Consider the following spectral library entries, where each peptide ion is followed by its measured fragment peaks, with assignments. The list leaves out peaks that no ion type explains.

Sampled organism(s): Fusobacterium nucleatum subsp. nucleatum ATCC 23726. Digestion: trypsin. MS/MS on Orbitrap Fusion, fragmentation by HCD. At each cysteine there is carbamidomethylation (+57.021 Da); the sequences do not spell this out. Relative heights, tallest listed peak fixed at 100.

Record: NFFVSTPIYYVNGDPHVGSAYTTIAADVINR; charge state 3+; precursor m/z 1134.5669
<175.119, 10.04> [y1], <183.149, 14.47> [int. PI-CO], <211.144, 16.46> [int. PI], <219.150, 11.56> [int. FV-CO], <234.124, 58.35> [a2],
<235.120, 24.39> [int. PH], <245.093, 5.07> [b2-NH3], <247.145, 7.09> [int. FV], <262.119, 49.98> [b2], <295.145, 4.84> [int. FF],
<327.135, 6.93> [int. YY], <374.209, 22.55> [int. PIY], <391.178, 12.67> [b3-H2O], <392.161, 9.05> [b3-NH3], <402.247, 5.16> [y3],
<409.188, 100.00> [b3], <501.316, 35.64> [y4], <508.257, 6.99> [b4], <537.272, 14.53> [int. PIYY], <616.343, 7.25> [y5],
<636.342, 6.57> [int. PIYYV], <687.380, 7.24> [y6], <758.419, 16.92> [y7], <844.444, 5.59> [y16²⁺], <871.501, 5.59> [y8],
<892.972, 26.22> [y17²⁺], <893.473, 33.76> [y17²⁺+i], <972.550, 9.34> [y9], <1073.597, 13.27> [y10], <1156.545, 6.76> [b21-NH3²⁺],
<1236.662, 12.28> [y11], <1307.699, 9.64> [y12], <1353.683, 7.04> [y25²⁺], <1354.185, 13.38> [y25²⁺+i], <1394.731, 6.50> [y13],
<1395.726, 9.97> [y13+i], <1451.753, 46.75> [y14], <1550.823, 19.34> [y15], <1784.934, 37.60> [y17]
Certainty: 99%

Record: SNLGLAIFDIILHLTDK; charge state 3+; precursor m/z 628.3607
<157.134, 24.63> [int. LA-CO], <171.113, 27.49> [int. LG], <174.088, 6.64> [a2], <185.056, 18.35> [b2-NH3], <185.129, 13.77> [int. LA],
<199.181, 5.27> [int. II-CO], <202.083, 100.00> [b2], <223.155, 6.58> [int. LH-CO], <227.176, 6.88> [int. II], <242.150, 48.97> [int. GLA],
<251.151, 17.18> [int. LH], <262.140, 5.57> [y2], <263.103, 12.90> [int. FD], <284.198, 9.14> [int. LGL], <315.167, 5.45> [b3],
<355.162, 18.41> [b4-NH3], <355.235, 9.48> [int. LGLA], <363.188, 18.21> [y3], <364.235, 12.47> [int. ILH], <376.188, 14.97> [int. IFD],
<447.224, 7.55> [int. AIFD], <467.225, 6.54> [int. HLTD], <476.273, 11.73> [y4], <477.320, 6.02> [int. IILH], <489.273, 5.57> [int. IFDI],
<595.322, 7.01> [y5-H2O], <607.844, 5.94> [y10²⁺], <613.334, 34.67> [y5], <726.417, 29.35> [y6], <839.501, 25.90> [y7],
<952.589, 14.44> [y8], <1049.605, 5.65> [y9-H2O], <1067.613, 26.07> [y9], <1214.681, 40.01> [y10], <1327.768, 12.57> [y11],
<1398.800, 5.21> [y12]
Certainty: 98%

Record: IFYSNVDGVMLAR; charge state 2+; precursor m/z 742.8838
<136.076, 89.40> [imm Y], <175.119, 28.98> [y1], <233.165, 83.84> [a2], <246.157, 9.44> [y2], <261.160, 48.17> [b2],
<490.282, 21.06> [y4], <646.373, 100.00> [y6], <761.400, 80.71> [y7], <860.468, 30.52> [y8], <974.512, 30.13> [y9],
<1061.544, 68.07> [y10], <1224.608, 61.04> [y11]
Certainty: 99%